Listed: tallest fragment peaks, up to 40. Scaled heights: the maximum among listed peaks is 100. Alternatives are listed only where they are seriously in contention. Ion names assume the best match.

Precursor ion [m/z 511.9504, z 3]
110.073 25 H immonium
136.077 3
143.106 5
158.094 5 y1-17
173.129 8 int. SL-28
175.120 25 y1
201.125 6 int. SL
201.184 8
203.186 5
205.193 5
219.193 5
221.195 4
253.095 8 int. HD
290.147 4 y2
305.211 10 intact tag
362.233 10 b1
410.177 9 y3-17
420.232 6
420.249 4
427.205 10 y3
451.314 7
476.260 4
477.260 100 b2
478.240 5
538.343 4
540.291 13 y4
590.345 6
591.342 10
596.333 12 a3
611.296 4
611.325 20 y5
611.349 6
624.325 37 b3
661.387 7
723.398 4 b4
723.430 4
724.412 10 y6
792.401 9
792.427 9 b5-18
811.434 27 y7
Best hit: [+304.2054]-GDFVSLALHDR (confidence 0.90)
Modified residues: an iTRAQ 8-plex tag on the N-terminus
Monoisotopic mass: 1532.8254 Da
Share of listed intensity explained: 76%
Protein's organism: Felis catus
Order not fixed by the main ion series: none

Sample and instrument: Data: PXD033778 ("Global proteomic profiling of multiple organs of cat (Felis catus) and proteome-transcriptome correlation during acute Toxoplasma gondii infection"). Organism of origin: Felis catus. Conditions of this sample: time: 7 days post-infection. enzyme=trypsin. What were the spectra measured on? TripleTOF 5600.